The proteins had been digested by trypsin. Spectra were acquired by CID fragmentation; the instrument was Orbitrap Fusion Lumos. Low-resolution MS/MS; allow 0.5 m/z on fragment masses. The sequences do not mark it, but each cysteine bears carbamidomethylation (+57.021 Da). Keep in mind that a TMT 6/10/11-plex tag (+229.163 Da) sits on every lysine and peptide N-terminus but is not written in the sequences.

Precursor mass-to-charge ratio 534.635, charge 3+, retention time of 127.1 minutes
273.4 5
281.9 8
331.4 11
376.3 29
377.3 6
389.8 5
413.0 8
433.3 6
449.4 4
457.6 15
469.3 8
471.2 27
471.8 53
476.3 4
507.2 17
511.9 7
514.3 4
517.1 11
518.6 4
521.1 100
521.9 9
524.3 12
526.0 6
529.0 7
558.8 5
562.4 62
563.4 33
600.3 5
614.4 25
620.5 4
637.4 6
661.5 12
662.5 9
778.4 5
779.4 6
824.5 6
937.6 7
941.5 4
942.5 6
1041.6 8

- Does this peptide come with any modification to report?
  No, there is none to report.

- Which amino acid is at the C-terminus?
  Lysine [K].

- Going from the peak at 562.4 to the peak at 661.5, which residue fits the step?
  Measured gap 99.1 versus residue mass 99.1: a match to valine (V).

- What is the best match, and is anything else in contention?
  HYTFYVWK - almost certain, 99%

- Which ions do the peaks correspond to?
  281.9 -> y2++, 331.4 -> y3++, 376.3 -> y1, 377.3 -> y1 13C, 389.8 -> b4++, 413.0 -> y4++, 471.2 -> b5++, 511.9 -> b6-H2O++, 521.1 -> b6++, 562.4 -> y2, 661.5 -> y3, 778.4 -> b4, 824.5 -> y4, 941.5 -> b5